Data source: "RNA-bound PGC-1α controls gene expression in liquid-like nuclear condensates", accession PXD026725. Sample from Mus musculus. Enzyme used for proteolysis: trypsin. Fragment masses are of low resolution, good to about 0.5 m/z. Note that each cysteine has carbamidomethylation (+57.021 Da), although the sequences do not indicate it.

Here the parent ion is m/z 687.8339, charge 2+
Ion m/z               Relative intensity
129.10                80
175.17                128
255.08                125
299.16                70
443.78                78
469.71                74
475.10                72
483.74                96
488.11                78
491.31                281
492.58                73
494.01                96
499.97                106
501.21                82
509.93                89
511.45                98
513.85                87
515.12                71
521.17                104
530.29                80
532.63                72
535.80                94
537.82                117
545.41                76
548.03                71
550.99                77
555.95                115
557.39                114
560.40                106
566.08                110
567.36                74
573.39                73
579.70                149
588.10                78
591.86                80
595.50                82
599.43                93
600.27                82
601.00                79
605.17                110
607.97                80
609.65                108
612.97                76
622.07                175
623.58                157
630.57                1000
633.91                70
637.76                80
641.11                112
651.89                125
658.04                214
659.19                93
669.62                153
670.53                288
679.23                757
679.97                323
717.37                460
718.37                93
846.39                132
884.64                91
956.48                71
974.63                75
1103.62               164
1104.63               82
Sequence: DREKEPEAASSR (confident, 99%)
Formula: C54H91N19O23; Calculated monoisotopic mass: 1373.6535 Da; Precursor mass error: -0.2 ppm; Bonds covered: 9 of 11; Organism: Mus musculus; Order not shown by the fragments: P6-E7
Fragment matches: y1 (175.17), b2-NH3 (255.08), y5 (491.31), b9++ (513.85), b10++ (557.39), b11++ (601.00), y11++ (630.57), precursor-H2O++ (679.23), y7 (717.37), y7 isotope (718.37), y8 (846.39), y9-H2O (956.48), y9 (974.63), y10 (1103.62), y10 isotope (1104.63)